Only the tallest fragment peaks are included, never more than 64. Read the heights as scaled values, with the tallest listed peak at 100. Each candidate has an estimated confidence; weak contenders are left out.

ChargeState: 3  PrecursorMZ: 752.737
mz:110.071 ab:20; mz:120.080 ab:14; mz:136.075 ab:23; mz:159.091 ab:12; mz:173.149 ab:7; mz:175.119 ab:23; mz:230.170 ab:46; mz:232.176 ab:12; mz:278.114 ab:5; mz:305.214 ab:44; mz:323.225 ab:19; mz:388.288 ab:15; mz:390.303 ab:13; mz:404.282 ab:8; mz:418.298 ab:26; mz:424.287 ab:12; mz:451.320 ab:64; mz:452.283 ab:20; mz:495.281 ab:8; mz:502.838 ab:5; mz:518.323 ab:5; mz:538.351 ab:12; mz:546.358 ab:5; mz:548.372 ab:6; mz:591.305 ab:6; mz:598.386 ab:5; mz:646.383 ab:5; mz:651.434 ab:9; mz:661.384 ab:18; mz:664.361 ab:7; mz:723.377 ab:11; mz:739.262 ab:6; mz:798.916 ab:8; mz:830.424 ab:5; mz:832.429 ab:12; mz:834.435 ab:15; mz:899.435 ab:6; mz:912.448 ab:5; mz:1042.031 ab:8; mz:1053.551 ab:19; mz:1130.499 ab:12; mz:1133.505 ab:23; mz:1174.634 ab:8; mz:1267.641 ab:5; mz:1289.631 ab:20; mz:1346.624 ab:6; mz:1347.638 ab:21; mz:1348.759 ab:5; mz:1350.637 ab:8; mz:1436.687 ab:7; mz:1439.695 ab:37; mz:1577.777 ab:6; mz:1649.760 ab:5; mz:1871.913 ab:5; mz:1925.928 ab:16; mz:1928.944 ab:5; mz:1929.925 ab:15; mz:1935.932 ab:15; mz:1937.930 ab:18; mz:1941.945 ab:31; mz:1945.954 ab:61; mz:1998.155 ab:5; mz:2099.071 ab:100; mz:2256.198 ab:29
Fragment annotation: y1 at 451.320, y2 at 538.351, y3 at 651.434, b1 at 418.298, b2 at 546.358, b3 at 661.384, b8 at 1289.631, a1 at 390.303, p at 2256.198, imm Y at 136.075, intact tag at 305.214
Putative peptide: (+304.21)-LQDTYNLDTNTISK(+304.21) plus a sodium ion in place of a proton (+21.982 Da), site not determined (0.90)
Source protein: Prolyl 4-hydroxylase subunit alpha-1 (P4ha1, Q60715)
Protein positions: 137-150

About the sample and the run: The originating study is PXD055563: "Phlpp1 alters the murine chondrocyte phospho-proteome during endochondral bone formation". Sample: Mus musculus. Proteins were cut into peptides with trypsin. These spectra were measured on Orbitrap Fusion Lumos.